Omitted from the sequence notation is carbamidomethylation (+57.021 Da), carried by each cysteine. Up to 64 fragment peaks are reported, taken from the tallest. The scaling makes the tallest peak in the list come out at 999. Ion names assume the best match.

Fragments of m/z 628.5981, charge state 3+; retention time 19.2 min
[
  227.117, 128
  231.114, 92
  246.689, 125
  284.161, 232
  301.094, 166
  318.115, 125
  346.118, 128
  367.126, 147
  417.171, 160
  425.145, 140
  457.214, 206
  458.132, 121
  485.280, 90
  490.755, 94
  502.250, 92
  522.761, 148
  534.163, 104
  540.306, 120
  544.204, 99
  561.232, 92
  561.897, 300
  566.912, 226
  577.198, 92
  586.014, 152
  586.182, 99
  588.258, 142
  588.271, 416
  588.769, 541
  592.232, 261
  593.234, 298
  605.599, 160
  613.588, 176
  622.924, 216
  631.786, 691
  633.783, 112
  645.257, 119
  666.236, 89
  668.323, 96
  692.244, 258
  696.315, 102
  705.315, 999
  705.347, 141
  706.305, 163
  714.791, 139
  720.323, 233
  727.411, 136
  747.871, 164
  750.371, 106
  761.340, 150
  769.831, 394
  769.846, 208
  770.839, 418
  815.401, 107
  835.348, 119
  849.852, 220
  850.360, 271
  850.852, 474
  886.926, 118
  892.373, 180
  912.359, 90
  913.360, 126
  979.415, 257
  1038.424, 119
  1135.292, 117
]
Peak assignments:
internal SPV	284.16
b3	346.12
b4-NH3	458.13
y10++	588.27
y10++ isotope	588.77
y4	592.23
precursor-NH3+++	622.92
y11++	631.79
b6-NH3	692.24
y12-H2O++	696.32
y12++	705.32
y5	720.32
y13-NH3++	761.34
y13++	769.85
y6	835.35
y14++	849.85
y14++ isotope	850.36
y7	892.37
y8	979.42
Suggested sequence: ANCEFSPVSGDKPCCR
Conf.: near certain, 99%
PTMs: only the fixed ones; Chemical formula: C75H118N24O27S3; Intensity explained: 44%; Cleavages seen: 10 of 15; Protein's organism: Homo sapiens

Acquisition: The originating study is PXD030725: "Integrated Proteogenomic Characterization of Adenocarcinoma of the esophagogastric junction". Organism(s): Homo sapiens. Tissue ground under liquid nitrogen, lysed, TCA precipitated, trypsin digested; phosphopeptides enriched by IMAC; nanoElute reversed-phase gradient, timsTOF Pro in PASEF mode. Proteins were digested with trypsin.